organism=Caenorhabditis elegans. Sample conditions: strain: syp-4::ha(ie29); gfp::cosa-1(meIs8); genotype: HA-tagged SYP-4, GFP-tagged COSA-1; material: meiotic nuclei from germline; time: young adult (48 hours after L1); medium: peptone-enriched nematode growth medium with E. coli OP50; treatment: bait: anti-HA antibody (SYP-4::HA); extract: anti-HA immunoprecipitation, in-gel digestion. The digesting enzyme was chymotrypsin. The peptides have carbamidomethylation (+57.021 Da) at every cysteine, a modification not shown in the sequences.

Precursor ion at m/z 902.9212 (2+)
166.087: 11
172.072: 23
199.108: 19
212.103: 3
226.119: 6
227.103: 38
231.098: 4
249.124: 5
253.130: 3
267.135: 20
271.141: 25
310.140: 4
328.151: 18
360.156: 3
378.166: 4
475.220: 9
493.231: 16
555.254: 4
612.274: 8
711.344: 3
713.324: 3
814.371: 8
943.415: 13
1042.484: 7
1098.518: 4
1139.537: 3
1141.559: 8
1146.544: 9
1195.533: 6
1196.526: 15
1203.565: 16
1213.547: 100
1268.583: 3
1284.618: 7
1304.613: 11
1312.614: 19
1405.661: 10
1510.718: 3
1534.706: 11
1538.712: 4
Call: NGVETTGPARDDVPETF
Confidence: 99%
Not ruled out: none
Modifications: none; Chemical formula: C76H117N21O30; Calculated monoisotopic mass: 1803.8275 Da; Mass error: +0.2 ppm; Explained intensity: 87%; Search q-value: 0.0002; Protein's organism: Caenorhabditis elegans; Observed mass: 1803.828 Da
Matched peaks: 166.087: y1+ | 172.072: b2+ | 199.108: PE-CO internal | 226.119: GPA internal | 227.103: PE internal | 231.098: ET internal | 249.124: y2-H2O+ | 253.130: b3-H2O+ | 267.135: y2+ | 271.141: b3+ | 310.140: PET-H2O internal | 328.151: PET internal | 378.166: y3-H2O+ | 475.220: y4-H2O+ | 493.231: y4+ | 555.254: PARDD internal | 1098.518: b11+ | 1146.544: y10+ | 1195.533: b12-H2O+ | 1196.526: b12-NH3+ | 1203.565: y11+ | 1213.547: b12+ | 1284.618: a13+ | 1304.613: y12+ | 1312.614: b13+ | 1405.661: y13+ | 1510.718: a15+ | 1534.706: y14+ | 1538.712: b15+